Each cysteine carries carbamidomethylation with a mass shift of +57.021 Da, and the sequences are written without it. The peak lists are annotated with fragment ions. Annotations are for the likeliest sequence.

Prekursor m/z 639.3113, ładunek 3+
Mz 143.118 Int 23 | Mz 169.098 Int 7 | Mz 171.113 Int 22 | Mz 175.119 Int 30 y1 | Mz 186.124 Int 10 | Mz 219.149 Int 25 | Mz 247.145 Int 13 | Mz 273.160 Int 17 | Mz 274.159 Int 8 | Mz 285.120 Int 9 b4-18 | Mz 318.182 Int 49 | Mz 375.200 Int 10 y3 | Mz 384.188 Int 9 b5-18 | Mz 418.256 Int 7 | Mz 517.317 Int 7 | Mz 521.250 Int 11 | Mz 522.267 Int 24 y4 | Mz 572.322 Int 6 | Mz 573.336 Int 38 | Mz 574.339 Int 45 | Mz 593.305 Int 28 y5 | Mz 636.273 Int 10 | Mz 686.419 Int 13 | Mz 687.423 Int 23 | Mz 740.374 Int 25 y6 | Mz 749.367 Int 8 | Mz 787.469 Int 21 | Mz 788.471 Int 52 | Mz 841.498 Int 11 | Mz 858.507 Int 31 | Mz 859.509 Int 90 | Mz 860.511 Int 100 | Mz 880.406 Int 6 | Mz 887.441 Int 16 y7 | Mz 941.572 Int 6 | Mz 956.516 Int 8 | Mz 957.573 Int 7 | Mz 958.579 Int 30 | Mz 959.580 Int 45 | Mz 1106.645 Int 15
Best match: SGGTVVAVNDEFFAFAER, probability 0.90
Modifications: none
Calculated monoisotopic mass: 1914.9112 Da
Protein: Probable allantoicase (alc, Q0RQQ6)
Species: Frankia alni
Measured neutral mass: 1914.912 Da
Order not shown by the fragments: S1-E11, A16-E17
Looks chimeric with: GLFVATIGEIVR/2 at m/z 637.88, with 171.113 [b2], 318.182 [b3], 573.336 [y5], 686.419 [y6], 787.469 [y7], 858.507 [y8], 957.573 [y9]

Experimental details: Origin (species): Frankia alni ACN14a. The digestion used trypsin. Recorded on Q Exactive.